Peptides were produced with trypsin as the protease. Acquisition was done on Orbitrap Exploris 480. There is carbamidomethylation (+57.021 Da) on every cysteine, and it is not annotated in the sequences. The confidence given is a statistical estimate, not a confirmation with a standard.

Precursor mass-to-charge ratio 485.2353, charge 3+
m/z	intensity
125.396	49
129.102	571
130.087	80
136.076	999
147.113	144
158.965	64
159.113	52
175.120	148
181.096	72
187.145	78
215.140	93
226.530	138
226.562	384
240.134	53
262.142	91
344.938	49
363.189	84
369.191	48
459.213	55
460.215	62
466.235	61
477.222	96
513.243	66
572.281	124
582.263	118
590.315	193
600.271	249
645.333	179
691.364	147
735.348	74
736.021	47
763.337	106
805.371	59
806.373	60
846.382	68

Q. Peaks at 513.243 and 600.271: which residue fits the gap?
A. Here the gap is 87.028, a match for serine (S) with its residue mass of 87.032.

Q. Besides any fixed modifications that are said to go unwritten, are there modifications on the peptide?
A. No modification to report.

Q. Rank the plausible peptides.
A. RPDGSSYTLNTDK (confidence 99%)

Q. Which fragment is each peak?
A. 129.102 = y1-H2O, 130.087 = y1-NH3, 136.076 = Y immonium, 147.113 = y1, 187.145 = int(TL-CO), 215.140 = int(TL), 262.142 = y2, 363.189 = y3, 369.191 = b3, 459.213 = y4-H2O, 513.243 = b5, 572.281 = a6, 582.263 = b6-H2O, 590.315 = y5, 600.271 = b6, 691.364 = y6, 735.348 = a7, 763.337 = b7, 846.382 = b8-H2O

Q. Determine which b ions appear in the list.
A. b3, b5, b6 and b7.